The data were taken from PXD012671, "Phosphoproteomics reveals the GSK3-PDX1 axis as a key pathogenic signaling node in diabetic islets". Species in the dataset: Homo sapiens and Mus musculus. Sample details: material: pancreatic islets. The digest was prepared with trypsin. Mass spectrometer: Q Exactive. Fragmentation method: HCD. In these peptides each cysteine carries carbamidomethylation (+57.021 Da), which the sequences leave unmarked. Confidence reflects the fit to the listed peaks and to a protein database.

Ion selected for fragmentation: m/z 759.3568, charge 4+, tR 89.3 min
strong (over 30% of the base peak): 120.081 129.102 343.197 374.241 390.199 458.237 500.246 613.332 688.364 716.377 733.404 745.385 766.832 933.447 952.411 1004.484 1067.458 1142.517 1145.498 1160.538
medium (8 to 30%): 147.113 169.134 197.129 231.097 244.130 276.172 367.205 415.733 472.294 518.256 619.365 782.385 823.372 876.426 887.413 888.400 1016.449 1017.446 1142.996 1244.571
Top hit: KFPVFNPATEEELCQVEEGDKEDVD[Dehydrated]K
Confidence: strong, 85%
Runners-up: something else (very weak, 15%)
Chemical formula: C132H200N32O48S
Mass error: +2.2 ppm
Matched intensity: 63%
Bond coverage: 17 of 25
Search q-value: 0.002
Organism: Homo sapiens
Residues whose order the peaks leave open: K1-F2, P3-V4, T9-E10, C14-Q15, G19-D20, K21-D23
Marked peaks: 120.081 immonium F | 129.102 y1-H2O | 147.113 y1 | 169.134 internal PV-CO | 197.129 internal PV | 231.097 internal TE | 244.130 y2 | 276.172 b2 | 343.197 y3 | 367.205 b6^2+ | 415.733 b7^2+ | 472.294 b4 | 619.365 b5 | 716.377 b6-NH3 | 733.404 b6 | 766.832 y13^2+ | 823.372 y14^2+ | 887.413 y8 | 952.411 y16^2+ | 1016.449 y9 | 1017.446 y9 isotope | 1067.458 y18^2+ | 1142.517 y20-H2O^2+ | 1142.996 y20-NH3^2+ | 1145.498 y10 | 1160.538 b20^2+ | 1244.571 y11